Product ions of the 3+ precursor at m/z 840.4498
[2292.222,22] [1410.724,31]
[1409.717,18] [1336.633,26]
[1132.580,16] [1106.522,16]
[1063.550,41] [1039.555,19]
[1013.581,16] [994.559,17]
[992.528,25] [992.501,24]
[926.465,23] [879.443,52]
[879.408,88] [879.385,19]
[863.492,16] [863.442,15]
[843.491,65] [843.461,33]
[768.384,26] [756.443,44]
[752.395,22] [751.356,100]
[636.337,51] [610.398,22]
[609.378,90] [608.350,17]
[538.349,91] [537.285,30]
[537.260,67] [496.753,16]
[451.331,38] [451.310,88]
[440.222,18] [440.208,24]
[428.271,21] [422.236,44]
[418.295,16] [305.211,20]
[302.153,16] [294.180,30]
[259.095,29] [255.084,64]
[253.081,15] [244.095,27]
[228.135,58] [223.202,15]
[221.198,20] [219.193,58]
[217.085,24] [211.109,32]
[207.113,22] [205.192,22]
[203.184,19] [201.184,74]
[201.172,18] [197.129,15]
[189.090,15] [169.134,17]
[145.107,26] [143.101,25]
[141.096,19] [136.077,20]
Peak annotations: y1 +K[iTRAQ8plex] 451.310; y2 +S 538.349; y3 +A 609.378; y4 +F 756.443; y5 +S 843.491; y7 +GL 1013.581; y19 2292.222; b2 +VQ 228.135; b4 +PP 422.236; b8 863.442; b10 +DQ 1106.522; b2-NH3 211.109; internal-PPV 294.180; internal-PVQD 440.208; internal-PPVQD 537.260; intact tag 305.211
Proposed sequence: VQPPVQDVDQLASEGLSFASK[iTRAQ8plex] (prob. 90%)
Mods: an iTRAQ 8-plex tag on K21; Formula: C104[13C]7H179N28[15N]O37; Calculated monoisotopic mass: 2518.3222 Da; Precursor error: +2.1 ppm; Explained intensity: 34%; Cleavages seen: 10 of 20; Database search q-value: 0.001; Source protein: monodehydroascorbate reductase (NADH) (Ahy_A02g005596, A0A445E7N6); Residues: 412-432; Species: Arachis hypogaea; Measured neutral mass: 2518.328 Da

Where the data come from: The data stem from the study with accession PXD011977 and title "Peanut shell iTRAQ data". Origin (species): Arachis hypogaea. Recorded for this sample: run type: fraction series; material: shell; extract: high-pH reversed-phase peptide fraction; itraq channels: mixed treatment conditions. Digest: trypsin. Mass spectrometer: TripleTOF 5600.